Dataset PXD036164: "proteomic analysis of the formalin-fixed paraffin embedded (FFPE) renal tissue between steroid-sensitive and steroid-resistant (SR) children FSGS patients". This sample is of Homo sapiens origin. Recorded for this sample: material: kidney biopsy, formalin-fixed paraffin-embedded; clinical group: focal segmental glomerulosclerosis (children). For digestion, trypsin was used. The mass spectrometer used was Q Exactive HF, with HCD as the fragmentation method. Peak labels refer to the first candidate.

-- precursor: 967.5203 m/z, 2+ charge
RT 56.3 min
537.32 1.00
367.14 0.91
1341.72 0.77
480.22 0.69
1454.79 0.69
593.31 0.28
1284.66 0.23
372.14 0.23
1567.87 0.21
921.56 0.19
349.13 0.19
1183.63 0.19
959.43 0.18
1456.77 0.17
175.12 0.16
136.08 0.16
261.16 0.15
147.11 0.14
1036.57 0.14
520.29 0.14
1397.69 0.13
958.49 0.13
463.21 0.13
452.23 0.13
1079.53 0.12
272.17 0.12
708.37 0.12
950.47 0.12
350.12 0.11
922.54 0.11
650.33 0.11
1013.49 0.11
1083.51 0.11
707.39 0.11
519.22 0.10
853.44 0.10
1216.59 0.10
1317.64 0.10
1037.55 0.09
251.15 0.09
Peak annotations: 175.12 is y1, 272.17 is y2, 537.32 is y5, 921.56 is y9, 1036.57 is y10, 1183.63 is y11, 1341.72 is y13, 1454.79 is y14, 1567.87 is y15, 367.14 is b3, 480.22 is b4, 593.31 is b5, 650.33 is b6, 1397.69 is b13, 520.29 is y5-NH3, 349.13 is b3-H2O, 452.23 is a4, 958.49 is precursor-H2O²⁺, 251.15 is internal HL
Putative peptide: DNHLLGTFDLTGIPPAPR (99%)
Formula: C87H136N24O26
Matched intensity: 69%
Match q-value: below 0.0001
Precursor neutral mass: 1933.026 Da